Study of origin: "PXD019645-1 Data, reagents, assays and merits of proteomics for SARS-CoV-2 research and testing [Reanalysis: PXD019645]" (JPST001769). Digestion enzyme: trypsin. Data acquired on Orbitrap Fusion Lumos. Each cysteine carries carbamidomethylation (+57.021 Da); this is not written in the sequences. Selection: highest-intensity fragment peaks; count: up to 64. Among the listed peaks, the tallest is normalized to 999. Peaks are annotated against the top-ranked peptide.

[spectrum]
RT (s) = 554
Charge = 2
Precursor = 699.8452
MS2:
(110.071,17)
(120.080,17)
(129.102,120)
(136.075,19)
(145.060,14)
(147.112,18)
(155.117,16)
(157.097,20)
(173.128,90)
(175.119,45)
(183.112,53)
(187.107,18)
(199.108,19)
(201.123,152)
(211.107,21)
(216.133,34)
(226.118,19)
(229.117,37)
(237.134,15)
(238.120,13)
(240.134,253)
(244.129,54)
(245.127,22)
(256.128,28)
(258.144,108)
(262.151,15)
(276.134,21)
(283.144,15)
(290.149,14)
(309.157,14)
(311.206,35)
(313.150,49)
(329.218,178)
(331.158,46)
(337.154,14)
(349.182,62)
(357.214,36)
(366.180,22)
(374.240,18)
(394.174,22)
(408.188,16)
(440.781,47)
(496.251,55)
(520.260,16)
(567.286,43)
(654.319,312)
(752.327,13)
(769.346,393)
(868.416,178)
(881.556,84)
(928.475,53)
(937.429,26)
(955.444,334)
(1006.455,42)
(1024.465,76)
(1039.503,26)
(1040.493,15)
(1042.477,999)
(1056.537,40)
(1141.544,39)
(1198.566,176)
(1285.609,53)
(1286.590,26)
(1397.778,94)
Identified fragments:
y1: 175.119
y2: 262.151
y3: 349.182
y4: 496.251
y5: 567.286
y6: 654.319
y7: 769.346
y8: 868.416
y9: 955.444
y10: 1042.477
y11: 1141.544
y12: 1198.566
y13: 1285.609
b2: 201.123
b3: 258.144
b4: 357.214
y2-NH3: 245.127
y7-NH3: 752.327
y9-H2O: 937.429
y10-H2O: 1024.465
b2-H2O: 183.112
b3-H2O: 240.134
a2: 173.128
a4: 329.218
GV-CO internal: 129.102
SG internal: 145.060
GV internal: 157.097
VS internal: 187.107
SGV-H2O internal: 226.118
SGV internal: 244.129
SGVS internal: 331.158
Imm-F: 120.080
Match: LSGVSSVDSAFSSR (0.99)
Formula: C58H95N17O23 | Monoisotopic mass: 1397.6787 Da | Precursor error: -2.0 ppm | Matched intensity: 81% | Bonds covered: 13 of 13 | Measured neutral mass: 1397.676 Da | Order not fixed by the main ion series: none